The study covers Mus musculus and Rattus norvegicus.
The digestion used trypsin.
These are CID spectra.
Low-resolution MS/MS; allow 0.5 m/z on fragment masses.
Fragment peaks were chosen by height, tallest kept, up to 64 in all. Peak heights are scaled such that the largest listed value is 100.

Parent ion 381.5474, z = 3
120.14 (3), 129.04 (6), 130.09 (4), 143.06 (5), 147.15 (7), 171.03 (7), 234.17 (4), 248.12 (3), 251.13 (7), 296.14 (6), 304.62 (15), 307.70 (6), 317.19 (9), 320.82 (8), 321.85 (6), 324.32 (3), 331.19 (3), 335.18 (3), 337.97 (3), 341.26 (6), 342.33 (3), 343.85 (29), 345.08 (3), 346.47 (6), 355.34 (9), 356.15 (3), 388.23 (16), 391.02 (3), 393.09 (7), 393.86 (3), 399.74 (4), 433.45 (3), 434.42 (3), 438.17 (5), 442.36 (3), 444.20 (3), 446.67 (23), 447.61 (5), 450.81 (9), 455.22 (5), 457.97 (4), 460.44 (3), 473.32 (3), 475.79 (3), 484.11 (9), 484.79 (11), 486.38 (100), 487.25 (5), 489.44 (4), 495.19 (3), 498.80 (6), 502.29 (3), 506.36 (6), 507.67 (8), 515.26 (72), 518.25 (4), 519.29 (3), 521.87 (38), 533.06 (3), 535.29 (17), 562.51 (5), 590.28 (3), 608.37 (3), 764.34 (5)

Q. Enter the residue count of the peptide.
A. The peptide is 10 residues long.

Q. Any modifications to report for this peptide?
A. No, there is none to report.

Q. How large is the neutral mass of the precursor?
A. In daltons, 1141.620, from (m/z − 1.00728) × 3.

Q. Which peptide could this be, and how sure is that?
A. IHKNDFAGLK 0.99

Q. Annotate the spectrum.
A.
ion	m/z
imm(F)	120.14
y1-H2O	129.04
y1	147.15
b2	251.13
b5 2+	304.62
y3	317.19
y9 3+	343.85
y4	388.23
y8 2+	446.67
y9 2+	515.26
y5	535.29
b5	608.37
y7	764.34

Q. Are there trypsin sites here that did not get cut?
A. Missed after K3; count 1.

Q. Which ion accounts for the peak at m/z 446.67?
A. m/z 446.67 represents y8 2+, namely the last 8 residues (KNDFAGLK), charge 2+.